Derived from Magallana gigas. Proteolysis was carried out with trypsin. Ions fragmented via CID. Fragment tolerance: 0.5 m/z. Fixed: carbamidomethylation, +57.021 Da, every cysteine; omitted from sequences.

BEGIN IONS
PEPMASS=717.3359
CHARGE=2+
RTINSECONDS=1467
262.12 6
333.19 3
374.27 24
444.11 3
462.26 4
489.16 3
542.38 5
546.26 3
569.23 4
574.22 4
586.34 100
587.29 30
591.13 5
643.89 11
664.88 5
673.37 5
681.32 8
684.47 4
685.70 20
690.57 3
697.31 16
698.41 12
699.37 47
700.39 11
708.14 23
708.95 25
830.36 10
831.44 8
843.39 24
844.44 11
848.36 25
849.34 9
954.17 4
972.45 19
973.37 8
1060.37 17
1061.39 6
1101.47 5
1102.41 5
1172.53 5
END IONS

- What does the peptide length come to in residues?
  The peptide is 12 residues long.

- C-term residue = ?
  It is arginine (R).

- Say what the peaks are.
  374.27	y3+
489.16	y4+
586.34	y5+
843.39	y7+
972.45	y8+
1101.47	y9+
1172.53	y10+
643.89	y11++
262.12	b2+
333.19	b3+
462.26	b4+
591.13	b5+
848.36	b7+
1060.37	b9+
569.23	y5-NH3+
697.31	y6-H2O+
542.38	y9-H2O++
444.11	b4-H2O+
574.22	b5-NH3+
830.36	b7-H2O+
708.14	precursor-H2O++
587.29	y5+ M+1
844.44	y7+ M+1
849.34	b7+ M+1
973.37	y8+ M+1
1061.39	b9+ M+1

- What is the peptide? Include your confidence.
  FNAEEKEPDQAR, 0.99

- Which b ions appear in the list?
  b2, b3, b4, b5, b7 and b9.